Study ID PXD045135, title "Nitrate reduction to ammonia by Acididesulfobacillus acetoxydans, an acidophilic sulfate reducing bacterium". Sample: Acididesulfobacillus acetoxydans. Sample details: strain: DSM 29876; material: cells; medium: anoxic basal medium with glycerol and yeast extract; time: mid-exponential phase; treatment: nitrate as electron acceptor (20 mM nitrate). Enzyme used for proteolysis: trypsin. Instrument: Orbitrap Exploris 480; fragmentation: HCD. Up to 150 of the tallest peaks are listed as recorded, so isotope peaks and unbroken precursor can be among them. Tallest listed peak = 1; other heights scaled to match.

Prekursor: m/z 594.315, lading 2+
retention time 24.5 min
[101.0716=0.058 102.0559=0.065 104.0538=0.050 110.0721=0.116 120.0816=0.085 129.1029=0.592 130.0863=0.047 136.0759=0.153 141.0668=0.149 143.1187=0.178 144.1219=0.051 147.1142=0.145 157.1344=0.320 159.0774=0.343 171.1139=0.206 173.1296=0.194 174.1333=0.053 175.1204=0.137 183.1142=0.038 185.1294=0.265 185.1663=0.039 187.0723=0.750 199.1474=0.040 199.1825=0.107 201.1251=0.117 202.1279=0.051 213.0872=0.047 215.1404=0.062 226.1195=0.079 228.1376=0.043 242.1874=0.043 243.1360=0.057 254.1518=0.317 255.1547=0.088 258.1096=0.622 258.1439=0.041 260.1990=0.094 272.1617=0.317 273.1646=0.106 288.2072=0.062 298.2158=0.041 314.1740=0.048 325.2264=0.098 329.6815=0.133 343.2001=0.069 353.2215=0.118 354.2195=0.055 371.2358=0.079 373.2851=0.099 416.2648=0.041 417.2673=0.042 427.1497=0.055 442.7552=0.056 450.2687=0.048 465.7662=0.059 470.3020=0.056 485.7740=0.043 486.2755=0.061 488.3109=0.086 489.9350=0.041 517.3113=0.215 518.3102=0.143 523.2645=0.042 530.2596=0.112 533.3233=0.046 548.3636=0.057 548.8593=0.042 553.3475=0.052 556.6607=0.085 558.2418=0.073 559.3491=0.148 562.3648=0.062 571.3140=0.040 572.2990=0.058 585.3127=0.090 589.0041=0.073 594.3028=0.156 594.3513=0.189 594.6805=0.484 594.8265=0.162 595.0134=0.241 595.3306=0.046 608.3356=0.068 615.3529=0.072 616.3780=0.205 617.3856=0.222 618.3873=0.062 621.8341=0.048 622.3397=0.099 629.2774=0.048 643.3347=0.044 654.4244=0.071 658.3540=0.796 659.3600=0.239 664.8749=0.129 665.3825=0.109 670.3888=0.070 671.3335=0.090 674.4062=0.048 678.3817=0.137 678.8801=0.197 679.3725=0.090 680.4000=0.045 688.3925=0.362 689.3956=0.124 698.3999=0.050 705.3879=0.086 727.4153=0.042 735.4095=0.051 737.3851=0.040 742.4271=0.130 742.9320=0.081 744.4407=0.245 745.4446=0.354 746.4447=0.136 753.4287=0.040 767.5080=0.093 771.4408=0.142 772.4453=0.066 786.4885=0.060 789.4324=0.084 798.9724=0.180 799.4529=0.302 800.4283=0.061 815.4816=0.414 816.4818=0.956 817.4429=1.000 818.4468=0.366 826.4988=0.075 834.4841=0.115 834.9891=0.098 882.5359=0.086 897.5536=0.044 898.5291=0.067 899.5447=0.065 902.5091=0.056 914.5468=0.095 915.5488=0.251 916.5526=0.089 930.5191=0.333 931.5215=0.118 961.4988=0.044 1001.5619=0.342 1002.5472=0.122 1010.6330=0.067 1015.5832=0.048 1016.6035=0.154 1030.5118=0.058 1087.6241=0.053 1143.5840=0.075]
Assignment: GEALEEADLLK (prob. 99%)
Intensity explained: 29% | Bonds covered: 9 of 10 | Species: Acididesulfobacillus acetoxydans | Observed mass: 1186.615 Da
Identified fragments: 147.1142 -> y1, 260.1990 -> y2, 373.2851 -> y3, 488.3109 -> y4, 559.3491 -> y5, 688.3925 -> y6, 817.4429 -> y7, 930.5191 -> y8, 465.7662 -> y8(2+), 1001.5619 -> y9, 187.0723 -> b2, 258.1096 -> b3, 629.2774 -> b6, 129.1029 -> y1-18, 130.0863 -> y1-17, 242.1874 -> y2-18, 470.3020 -> y4-18, 670.3888 -> y6-18, 159.0774 -> a2, 585.3127 -> prec-18(2+), 314.1740 -> EAL internal, 102.0559 -> immonium E, 689.3956 -> y6 M+1, 818.4468 -> y7 M+1, 931.5215 -> y8 M+1
Further peaks fit a co-eluting peptide: GLTVAQVTQLR, 2+, precursor 593.35. Ions: 171.1139 -> b2, 175.1204 -> y1, 272.1617 -> b3, 288.2072 -> y2, 416.2648 -> y3, 517.3113 -> y4, 616.3780 -> y5, 744.4407 -> y6, 815.4816 -> y7, 914.5468 -> y8